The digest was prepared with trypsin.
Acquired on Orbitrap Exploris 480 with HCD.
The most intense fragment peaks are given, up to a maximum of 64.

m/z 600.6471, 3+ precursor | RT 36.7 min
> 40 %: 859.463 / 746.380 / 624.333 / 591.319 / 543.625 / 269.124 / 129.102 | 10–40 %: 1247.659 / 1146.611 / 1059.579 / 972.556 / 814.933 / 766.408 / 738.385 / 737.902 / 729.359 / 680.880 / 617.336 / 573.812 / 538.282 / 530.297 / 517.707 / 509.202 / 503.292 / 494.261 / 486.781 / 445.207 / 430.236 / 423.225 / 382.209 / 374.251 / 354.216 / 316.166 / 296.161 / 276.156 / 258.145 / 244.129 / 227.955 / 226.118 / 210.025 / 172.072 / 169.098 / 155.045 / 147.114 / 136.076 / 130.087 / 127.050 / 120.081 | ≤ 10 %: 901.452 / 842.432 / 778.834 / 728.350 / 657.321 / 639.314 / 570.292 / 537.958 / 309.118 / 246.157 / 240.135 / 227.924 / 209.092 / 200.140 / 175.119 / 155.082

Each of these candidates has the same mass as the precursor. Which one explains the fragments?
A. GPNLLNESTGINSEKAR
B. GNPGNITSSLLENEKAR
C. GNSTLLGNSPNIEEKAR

B, i.e. GNPGNITSSLLENEKAR.

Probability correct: 99%
Ion assignments: 175.119 [y1], 246.157 [y2], 374.251 [y3], 503.292 [y4], 617.336 [y5], 746.380 [y6], 859.463 [y7], 430.236 [y7++], 972.556 [y8], 486.781 [y8++], 1059.579 [y9], 530.297 [y9++], 1146.611 [y10], 573.812 [y10++], 1247.659 [y11], 624.333 [y11++], 680.880 [y12++], 737.902 [y13++], 766.408 [y14++], 814.933 [y15++], 543.625 [y15+++], 172.072 [b2], 269.124 [b3], 729.359 [y6-NH3], 842.432 [y7-NH3], 155.045 [b2-NH3], 309.118 [b4-NH3], 155.082 [int(PG)], 200.140 [int(KA)], 240.135 [int(EK-H2O)], 258.145 [int(EK)], 382.209 [int(PGNI)], 570.292 [int(PGNITS)]